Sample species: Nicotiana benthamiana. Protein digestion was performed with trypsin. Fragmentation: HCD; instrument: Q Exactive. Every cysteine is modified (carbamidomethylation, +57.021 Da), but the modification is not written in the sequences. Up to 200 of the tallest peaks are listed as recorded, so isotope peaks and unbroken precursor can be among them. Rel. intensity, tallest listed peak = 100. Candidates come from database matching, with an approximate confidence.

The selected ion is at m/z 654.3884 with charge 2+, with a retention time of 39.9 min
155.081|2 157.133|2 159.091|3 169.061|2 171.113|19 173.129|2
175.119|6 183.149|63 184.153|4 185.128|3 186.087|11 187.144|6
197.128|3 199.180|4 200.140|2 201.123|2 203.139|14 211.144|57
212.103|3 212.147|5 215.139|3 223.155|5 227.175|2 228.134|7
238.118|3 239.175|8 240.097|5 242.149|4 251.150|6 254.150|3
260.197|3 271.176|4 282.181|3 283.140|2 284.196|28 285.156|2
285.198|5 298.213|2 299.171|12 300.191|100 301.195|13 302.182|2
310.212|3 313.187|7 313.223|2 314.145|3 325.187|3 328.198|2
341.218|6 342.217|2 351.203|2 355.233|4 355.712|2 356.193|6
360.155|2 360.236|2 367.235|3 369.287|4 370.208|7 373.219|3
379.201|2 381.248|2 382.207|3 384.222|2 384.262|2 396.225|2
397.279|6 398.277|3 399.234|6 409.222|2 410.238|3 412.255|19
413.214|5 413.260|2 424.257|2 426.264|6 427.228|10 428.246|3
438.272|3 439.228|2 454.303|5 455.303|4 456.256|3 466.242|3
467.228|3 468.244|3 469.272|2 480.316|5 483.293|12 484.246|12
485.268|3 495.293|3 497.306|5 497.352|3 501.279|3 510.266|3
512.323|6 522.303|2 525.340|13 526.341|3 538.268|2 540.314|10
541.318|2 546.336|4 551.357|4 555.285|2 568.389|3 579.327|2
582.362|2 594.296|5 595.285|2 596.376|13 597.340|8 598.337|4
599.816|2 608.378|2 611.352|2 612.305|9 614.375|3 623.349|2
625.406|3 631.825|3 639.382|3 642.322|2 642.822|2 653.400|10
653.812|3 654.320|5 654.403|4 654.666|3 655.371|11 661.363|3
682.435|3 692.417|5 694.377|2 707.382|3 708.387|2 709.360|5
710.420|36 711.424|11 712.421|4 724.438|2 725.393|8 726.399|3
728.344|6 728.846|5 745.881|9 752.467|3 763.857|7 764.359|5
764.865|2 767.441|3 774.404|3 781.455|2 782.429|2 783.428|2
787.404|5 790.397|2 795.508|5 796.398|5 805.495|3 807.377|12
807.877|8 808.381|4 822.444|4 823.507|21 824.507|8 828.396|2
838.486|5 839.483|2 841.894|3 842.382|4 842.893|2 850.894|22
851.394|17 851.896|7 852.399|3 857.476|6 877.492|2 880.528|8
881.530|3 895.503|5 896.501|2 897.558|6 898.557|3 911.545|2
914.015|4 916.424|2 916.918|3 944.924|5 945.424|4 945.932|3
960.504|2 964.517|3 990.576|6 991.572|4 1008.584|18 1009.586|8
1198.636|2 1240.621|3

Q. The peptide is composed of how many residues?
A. A total of 15 residues.

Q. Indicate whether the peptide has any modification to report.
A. None.

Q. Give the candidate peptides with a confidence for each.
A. VAILGAAGGIGQPLA - 0.99

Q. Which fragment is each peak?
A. 171.11 -> b2, 185.13 -> y2-H2O, 186.09 -> internal AGG, 203.14 -> y2, 228.13 -> internal GGI, 242.15 -> internal LGA, 282.18 -> y3-H2O, 283.14 -> internal GQP, 284.20 -> b3, 285.16 -> internal GGIG, 285.20 -> b3 isotope, 298.21 -> internal AIL, 299.17 -> internal IGQ, 300.19 -> y3, 301.20 -> y3 isotope, 313.19 -> internal LGAA, 355.23 -> internal AILG, 356.19 -> internal GIGQ, 369.29 -> a4, 396.23 -> internal IGQP, 397.28 -> b4, 410.24 -> y4-H2O, 428.25 -> y4, 454.30 -> b5, 468.24 -> y5-NH3, 485.27 -> y5, 525.34 -> b6, 526.34 -> b6 isotope, 596.38 -> b7, 710.42 -> b9, 711.42 -> b9 isotope, 795.51 -> a10, 805.50 -> b10-H2O, 823.51 -> b10, 824.51 -> b10 isotope, 880.53 -> b11, 881.53 -> b11 isotope, 990.58 -> b12-H2O, 991.57 -> b12-H2O isotope, 1008.58 -> b12, 1009.59 -> b12 isotope

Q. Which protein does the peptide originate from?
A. Malate dehydrogenase (LOC104238088, A0A1U7XF23, Nicotiana sylvestris), residues 49 to 63; number of other genes with the same peptide: 5.

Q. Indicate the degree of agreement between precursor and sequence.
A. Taking 654.3877 as the calculated m/z, the error equals +1.0 ppm.

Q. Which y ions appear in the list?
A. y2, y3, y4 and y5.

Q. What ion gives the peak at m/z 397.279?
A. What appears at m/z 397.279 is b4, namely the first 4 residues (VAIL), charge 1+.